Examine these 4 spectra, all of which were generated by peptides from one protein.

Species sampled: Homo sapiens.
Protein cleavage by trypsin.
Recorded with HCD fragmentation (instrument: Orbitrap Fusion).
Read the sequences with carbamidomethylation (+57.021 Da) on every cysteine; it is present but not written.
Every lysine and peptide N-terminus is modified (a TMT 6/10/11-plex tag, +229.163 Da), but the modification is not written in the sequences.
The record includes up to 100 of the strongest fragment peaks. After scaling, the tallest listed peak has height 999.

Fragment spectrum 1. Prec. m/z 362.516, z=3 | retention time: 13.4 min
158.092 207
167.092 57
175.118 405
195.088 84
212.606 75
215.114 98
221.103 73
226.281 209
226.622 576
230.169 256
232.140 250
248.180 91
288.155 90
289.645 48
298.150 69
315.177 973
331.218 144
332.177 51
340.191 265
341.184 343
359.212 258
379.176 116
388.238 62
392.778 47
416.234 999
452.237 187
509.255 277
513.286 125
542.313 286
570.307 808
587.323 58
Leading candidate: EGPGHM(ox)GR, secure, 99%
Assigned peaks:
m/z 158.092: y1-NH3
m/z 167.092: internal-GH-CO
m/z 175.118: y1
m/z 195.088: internal-GH
m/z 215.114: y2-NH3
m/z 230.169: tag ion
m/z 232.140: y2
m/z 315.177: y3-CH4SO
m/z 331.218: a1
m/z 341.184: precursor-CH4SO^3
m/z 359.212: b1
m/z 379.176: y3
m/z 388.238: a2
m/z 416.234: b2
m/z 452.237: y4-CH4SO
m/z 509.255: y5-CH4SO
m/z 513.286: b3
m/z 542.313: a4
m/z 570.307: b4

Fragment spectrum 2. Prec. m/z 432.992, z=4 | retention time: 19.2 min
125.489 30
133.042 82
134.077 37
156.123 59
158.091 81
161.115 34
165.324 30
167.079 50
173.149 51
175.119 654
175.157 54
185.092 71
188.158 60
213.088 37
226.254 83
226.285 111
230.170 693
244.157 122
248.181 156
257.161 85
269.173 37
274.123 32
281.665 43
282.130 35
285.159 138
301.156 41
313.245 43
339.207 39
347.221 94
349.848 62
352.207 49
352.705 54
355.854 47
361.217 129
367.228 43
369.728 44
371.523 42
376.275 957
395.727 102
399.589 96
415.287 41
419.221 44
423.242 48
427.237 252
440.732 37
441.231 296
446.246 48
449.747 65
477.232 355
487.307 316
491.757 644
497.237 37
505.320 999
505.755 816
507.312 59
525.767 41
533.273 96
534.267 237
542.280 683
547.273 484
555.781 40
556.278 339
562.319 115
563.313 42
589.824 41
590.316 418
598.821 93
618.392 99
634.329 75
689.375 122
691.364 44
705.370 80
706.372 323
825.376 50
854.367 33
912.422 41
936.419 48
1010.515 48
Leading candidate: HRPTCETLEK, secure, 99%
Assigned peaks:
m/z 133.042: immonium C(cam)
m/z 230.170: tag ion
m/z 244.157: y2-H2O^2
m/z 352.705: b4-NH3^2
m/z 361.217: b4^2
m/z 367.228: b1
m/z 376.275: y1
m/z 441.231: b5^2
m/z 487.307: y2-H2O
m/z 497.237: b6-NH3^2
m/z 505.320: y2
m/z 505.755: b6^2
m/z 547.273: b7-H2O^2
m/z 556.278: b7^2

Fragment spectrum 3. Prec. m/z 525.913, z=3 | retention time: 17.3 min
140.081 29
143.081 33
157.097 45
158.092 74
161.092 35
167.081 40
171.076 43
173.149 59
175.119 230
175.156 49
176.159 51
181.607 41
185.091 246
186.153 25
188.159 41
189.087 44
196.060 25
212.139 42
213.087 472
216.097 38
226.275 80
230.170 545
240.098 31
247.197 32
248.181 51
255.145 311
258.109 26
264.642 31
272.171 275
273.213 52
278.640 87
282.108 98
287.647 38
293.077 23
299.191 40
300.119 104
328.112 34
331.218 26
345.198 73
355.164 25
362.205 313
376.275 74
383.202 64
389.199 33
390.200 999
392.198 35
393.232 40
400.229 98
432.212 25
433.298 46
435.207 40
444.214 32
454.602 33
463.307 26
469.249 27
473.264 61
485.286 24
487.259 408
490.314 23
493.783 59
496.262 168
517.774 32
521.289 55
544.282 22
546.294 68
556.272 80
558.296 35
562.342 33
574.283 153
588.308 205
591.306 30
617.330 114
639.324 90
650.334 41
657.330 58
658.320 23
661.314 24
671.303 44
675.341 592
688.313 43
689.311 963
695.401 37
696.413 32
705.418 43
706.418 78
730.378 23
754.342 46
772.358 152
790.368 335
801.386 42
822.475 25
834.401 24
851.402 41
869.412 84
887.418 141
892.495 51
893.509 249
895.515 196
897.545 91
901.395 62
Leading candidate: CPSDPDSTSQPR, secure, 99%
Assigned peaks:
m/z 157.097: internal-PS-CO
m/z 158.092: y1-NH3
m/z 161.092: internal-ST-CO
m/z 167.081: internal-PS-H2O
m/z 171.076: internal-ST-H2O
m/z 175.119: y1
m/z 185.091: internal-PS
m/z 189.087: internal-ST
m/z 213.087: internal-DP
m/z 216.097: internal-SQ
m/z 230.170: tag ion
m/z 255.145: y2-NH3
m/z 272.171: y2
m/z 282.108: internal-PSD-H2O
m/z 300.119: internal-PSD
m/z 328.112: internal-DPD
m/z 362.205: a1
m/z 383.202: y3-NH3
m/z 390.200: b1
m/z 400.229: y3
m/z 435.207: y8-H2O^2
m/z 444.214: y8^2
m/z 469.249: y4-H2O
m/z 546.294: a3
m/z 556.272: b3-H2O
m/z 574.283: b3
m/z 588.308: y5
m/z 657.330: y6-H2O
m/z 658.320: y6-NH3
m/z 661.314: a4
m/z 671.303: b4-H2O
m/z 675.341: y6
m/z 689.311: b4
m/z 772.358: y7-H2O
m/z 790.368: y7
m/z 869.412: y8-H2O
m/z 887.418: y8
m/z 901.395: b6

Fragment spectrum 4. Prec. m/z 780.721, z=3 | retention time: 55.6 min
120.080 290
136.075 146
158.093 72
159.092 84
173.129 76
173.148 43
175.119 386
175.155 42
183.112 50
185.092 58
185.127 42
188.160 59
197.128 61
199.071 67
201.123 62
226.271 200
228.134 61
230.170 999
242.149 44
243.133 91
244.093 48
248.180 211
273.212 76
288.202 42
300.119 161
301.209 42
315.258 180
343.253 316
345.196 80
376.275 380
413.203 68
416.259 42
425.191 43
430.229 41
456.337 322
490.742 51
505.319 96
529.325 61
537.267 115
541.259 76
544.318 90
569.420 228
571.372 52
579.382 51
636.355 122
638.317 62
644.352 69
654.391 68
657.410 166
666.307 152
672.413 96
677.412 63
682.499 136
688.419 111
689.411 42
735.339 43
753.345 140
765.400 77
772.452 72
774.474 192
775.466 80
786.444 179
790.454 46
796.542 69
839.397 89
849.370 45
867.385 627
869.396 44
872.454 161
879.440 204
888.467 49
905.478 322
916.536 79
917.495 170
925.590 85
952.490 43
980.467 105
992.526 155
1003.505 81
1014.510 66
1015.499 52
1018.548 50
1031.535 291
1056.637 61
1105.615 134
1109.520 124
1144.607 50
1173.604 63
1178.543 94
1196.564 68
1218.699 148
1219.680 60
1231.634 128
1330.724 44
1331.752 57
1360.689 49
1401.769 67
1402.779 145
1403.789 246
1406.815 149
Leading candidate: FCESNIESLNMELQQLR, secure, 99%
Assigned peaks:
m/z 120.080: immonium F
m/z 158.093: y1-NH3
m/z 175.119: y1
m/z 230.170: tag ion
m/z 288.202: y2
m/z 416.259: y3
m/z 537.267: b2
m/z 544.318: y4
m/z 638.317: a3
m/z 657.410: y5
m/z 666.307: b3
m/z 735.339: b4-H2O
m/z 753.345: b4
m/z 786.444: y6
m/z 849.370: b5-H2O
m/z 867.385: b5
m/z 917.495: y7
m/z 980.467: b6
m/z 1014.510: y8-NH3
m/z 1031.535: y8
m/z 1109.520: b7
m/z 1144.607: y9
m/z 1178.543: b8-H2O
m/z 1196.564: b8
m/z 1231.634: y10
m/z 1360.689: y11

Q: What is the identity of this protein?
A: Dynamin-binding protein (DNMBP, Q6XZF7).